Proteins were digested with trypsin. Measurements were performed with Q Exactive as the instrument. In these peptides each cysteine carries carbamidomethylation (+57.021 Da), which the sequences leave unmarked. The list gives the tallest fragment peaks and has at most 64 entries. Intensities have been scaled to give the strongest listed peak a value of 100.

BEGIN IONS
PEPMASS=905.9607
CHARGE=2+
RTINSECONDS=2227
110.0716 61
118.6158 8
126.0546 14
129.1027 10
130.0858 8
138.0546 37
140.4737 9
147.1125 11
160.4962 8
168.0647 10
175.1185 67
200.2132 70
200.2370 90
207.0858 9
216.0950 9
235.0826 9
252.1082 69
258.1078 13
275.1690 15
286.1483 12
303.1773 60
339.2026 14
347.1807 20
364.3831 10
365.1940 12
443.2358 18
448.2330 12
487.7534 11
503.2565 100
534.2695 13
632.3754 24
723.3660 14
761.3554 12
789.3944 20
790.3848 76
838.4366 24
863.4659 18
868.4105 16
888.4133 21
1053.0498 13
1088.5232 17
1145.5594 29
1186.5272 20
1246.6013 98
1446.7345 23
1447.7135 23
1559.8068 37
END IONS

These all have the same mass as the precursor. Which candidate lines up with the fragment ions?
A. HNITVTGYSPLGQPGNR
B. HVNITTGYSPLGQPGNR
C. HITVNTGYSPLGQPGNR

Answer: A, HNITVTGYSPLGQPGNR. A count of matched b and y ions gives 10 for A, 6 for B and 6 for C.

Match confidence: high
Fragment assignments: {"175.1185": "y1", "443.2358": "y4", "838.4366": "y8", "1088.5232": "y10", "1145.5594": "y11", "1246.6013": "y12", "1446.7345": "y14", "1559.8068": "y15", "252.1082": "b2", "365.1940": "b3", "723.3660": "b7", "235.0826": "b2-NH3", "347.1807": "b3-H2O", "448.2330": "b4-H2O", "868.4105": "b8-H2O", "1447.7135": "b14-H2O", "110.0716": "imm H"}